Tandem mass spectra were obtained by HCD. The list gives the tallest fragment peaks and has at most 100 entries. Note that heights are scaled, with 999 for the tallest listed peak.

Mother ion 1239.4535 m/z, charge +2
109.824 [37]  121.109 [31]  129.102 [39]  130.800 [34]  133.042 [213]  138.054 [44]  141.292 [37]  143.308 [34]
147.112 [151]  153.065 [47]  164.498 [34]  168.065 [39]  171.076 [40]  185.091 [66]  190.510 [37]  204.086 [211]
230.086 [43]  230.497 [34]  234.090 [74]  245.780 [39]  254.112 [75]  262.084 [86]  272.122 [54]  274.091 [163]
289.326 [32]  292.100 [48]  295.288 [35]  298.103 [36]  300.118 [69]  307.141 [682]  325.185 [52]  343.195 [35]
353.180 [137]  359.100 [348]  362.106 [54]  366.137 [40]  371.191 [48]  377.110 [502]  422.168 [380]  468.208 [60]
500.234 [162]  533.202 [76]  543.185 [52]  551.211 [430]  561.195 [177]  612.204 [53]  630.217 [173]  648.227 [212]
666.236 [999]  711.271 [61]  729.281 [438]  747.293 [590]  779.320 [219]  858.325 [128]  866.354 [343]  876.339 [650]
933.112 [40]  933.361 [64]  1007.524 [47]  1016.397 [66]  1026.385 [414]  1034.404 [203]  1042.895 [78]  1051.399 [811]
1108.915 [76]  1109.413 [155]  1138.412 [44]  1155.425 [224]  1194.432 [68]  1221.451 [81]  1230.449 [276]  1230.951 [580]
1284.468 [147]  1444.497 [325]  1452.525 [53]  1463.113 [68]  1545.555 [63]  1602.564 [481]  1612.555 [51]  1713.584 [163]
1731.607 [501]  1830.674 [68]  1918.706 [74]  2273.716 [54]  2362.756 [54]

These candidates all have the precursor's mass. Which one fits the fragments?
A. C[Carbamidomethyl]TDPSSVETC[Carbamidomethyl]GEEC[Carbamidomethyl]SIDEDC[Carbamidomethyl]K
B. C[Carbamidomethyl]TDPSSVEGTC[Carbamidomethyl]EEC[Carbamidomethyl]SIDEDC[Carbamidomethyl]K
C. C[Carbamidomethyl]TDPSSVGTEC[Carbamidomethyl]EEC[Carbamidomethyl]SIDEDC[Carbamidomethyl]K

C[Carbamidomethyl]TDPSSVEGTC[Carbamidomethyl]EEC[Carbamidomethyl]SIDEDC[Carbamidomethyl]K, choice B.

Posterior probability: 0.99
Labelled peaks: 129.102 is y1-H2O | 133.042 is a1 | 147.112 is y1 | 185.091 is PS internal | 234.090 is a2 | 254.112 is PSS-H2O internal | 262.084 is b2 | 272.122 is PSS internal | 300.118 is DPS internal | 307.141 is y2 | 359.100 is b3-H2O | 371.191 is PSSV internal | 377.110 is b3 | 422.168 is y3 | 500.234 is PSSVE internal | 533.202 is y4-H2O | 543.185 is b5-H2O | 551.211 is y4 | 561.195 is b5 | 630.217 is b6-H2O | 648.227 is b6 | 666.236 is y5 | 729.281 is b7-H2O | 747.293 is b7 | 779.320 is y6 | 858.325 is b8-H2O | 866.354 is y7 | 876.339 is b8 | 933.361 is b9 | 1016.397 is b10-H2O | 1026.385 is y8 | 1034.404 is b10 | 1042.895 is y18-NH3++ | 1051.399 is y18++ | 1108.915 is y19++ | 1109.413 is y19++ isotope | 1155.425 is y9 | 1194.432 is b11 | 1230.449 is parent-H2O++ | 1230.951 is parent-H2O++ isotope | 1284.468 is y10 | 1444.497 is y11 | 1452.525 is b13 | 1545.555 is y12 | 1602.564 is y13 | 1612.555 is b14 | 1713.584 is y14-H2O | 1731.607 is y14 | 1830.674 is y15